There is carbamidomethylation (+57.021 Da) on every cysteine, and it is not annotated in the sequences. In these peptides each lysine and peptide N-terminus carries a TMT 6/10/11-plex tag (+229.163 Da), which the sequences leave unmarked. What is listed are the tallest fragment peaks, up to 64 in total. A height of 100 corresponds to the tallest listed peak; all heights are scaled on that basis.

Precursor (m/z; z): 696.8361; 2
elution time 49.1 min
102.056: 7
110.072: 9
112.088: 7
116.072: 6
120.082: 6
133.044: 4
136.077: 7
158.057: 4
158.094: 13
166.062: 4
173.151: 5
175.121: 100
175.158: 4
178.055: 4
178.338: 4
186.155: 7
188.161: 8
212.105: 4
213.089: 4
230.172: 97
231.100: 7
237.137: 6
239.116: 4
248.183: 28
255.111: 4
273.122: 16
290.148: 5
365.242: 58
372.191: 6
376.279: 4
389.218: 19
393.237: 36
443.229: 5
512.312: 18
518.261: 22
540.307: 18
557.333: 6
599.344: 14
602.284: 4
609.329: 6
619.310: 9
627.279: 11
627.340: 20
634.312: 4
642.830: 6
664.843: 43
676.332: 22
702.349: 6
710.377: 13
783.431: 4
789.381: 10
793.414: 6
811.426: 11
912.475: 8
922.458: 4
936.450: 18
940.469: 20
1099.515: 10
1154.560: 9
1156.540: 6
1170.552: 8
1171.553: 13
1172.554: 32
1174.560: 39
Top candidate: YFSM[Oxidation]TEVDR
Est. probability: 99%
Molecular formula: C58[13C]4H94N13[15N]O20S; Explained intensity: 68%; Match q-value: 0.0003; Protein match: Arginase-1 (ARG1, P05089); Location: 197-205; Order not shown by the fragments: none
Explained peaks: 175.121 y1, 230.172 cleaved tag, 365.242 a1, 664.843 precursor-CH4SO++, 393.237 b1, 518.261 y4, 627.340 b3, 940.469 b6-CH4SO, 389.218 y3, 540.307 b2, 936.450 y8-CH4SO, 512.312 a2, 273.122 y2-NH3, 599.344 a3, 158.094 y1-NH3, 710.377 b4-CH4SO, 811.426 b5-CH4SO, 789.381 y7-CH4SO, 619.310 y5, 1154.560 b8-CH4SO, 231.100 int(TE), 136.077 Y immonium, 112.088 R-NH3 immonium, 102.056 E immonium, 120.082 F immonium, 372.191 y3-NH3, 702.349 y6-CH4SO, 609.329 b3-H2O, 290.148 y2, 602.284 y5-NH3, 213.089 int(TE-H2O)

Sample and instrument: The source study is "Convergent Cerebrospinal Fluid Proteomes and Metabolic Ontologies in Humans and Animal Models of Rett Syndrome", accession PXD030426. Species in the dataset: Homo sapiens and Rattus norvegicus. Proteolytic enzyme: trypsin. Spectra from Orbitrap Fusion Lumos, fragmentation method HCD.